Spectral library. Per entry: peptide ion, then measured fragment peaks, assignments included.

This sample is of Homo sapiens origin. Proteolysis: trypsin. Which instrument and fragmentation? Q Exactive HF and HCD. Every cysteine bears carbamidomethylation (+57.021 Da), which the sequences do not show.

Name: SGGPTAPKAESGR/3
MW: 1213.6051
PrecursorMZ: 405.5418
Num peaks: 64
84.045 66 E-H2O immonium
84.081 203 K-NH3 immonium
102.056 37 E immonium
115.087 63
117.066 420 a2
127.087 317 GP-CO internal
129.103 435
141.102 52 AP-CO internal
145.061 560 b2
145.097 100 TA-CO internal
153.103 20
155.082 194 GP internal
157.061 56
158.093 40 y1-NH3
169.098 37 AP internal
171.113 160 PT-CO internal
173.092 82 TA internal
175.120 84 y1
181.098 227 PT-H2O internal
184.072 56 b3-H2O
199.108 87 PT internal
202.083 117 b3
208.470 38
212.103 49 GGP internal
226.155 278 PK internal
228.135 42
232.142 37 y2
238.120 186 GPT-H2O internal
244.165 19
252.135 121 PTA-H2O internal
256.129 126 GPT internal
269.126 20
270.145 43 PTA internal
279.184 19
281.162 61
295.140 81
297.193 55 APK internal
299.173 23
309.157 81
313.150 21 GGPT internal
319.173 242 y3
321.156 22
324.177 147 y6(2+)
327.168 21 GPTA internal
338.519 84 y10(3+)
366.178 103
372.261 19
372.704 734 y7(2+)
408.223 230 y8(2+)
448.216 178 y4
449.743 41 y9-H2O(2+)
458.746 203 y9(2+)
463.740 85
507.274 117 y10(2+)
519.253 531 y5
535.784 112 y11(2+)
564.295 101 y12(2+)
647.350 233 y6
684.364 19
726.393 18 y7-H2O
727.380 48 y7-NH3
744.401 999 y7
815.438 173 y8
916.489 143 y9
Confidence in the match: 0.99

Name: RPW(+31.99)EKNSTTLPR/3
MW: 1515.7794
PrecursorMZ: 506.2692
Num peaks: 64
112.088 111 R-NH3 immonium
115.087 80
129.103 671
134.994 110
140.083 108
146.028 190
157.110 143 y1-H2O
158.093 90 y1-NH3
160.044 89
161.039 90
167.021 45
172.043 111
175.120 343 y1
178.054 165
179.082 91
191.083 114
192.015 86
194.130 90
195.114 173
204.016 143
208.109 115
209.094 72
210.027 874
212.141 45
226.120 73
237.136 88 b2-NH3
240.137 143
253.179 152
254.163 574 b2
255.146 707 y2-NH3
263.981 49
264.965 104
271.190 204
272.173 615 y2
295.025 275
344.013 114
385.258 286 y3
412.691 50
413.199 135
413.703 201 b6-NH3(2+)
422.212 111 b6(2+)
422.709 49
442.283 48
470.218 158
472.234 122 b3
486.307 999 y4
488.062 48
500.260 45
573.277 167
587.355 622 y5
599.256 161
601.279 265 b4
616.284 147
618.305 206
638.364 148
656.375 122 y6-H2O
674.387 986 y6
684.368 45
727.359 114
729.375 249 b5
744.407 43
770.414 43 y7-H2O
771.404 82 y7-NH3
788.432 457 y7
Confidence in the match: 0.90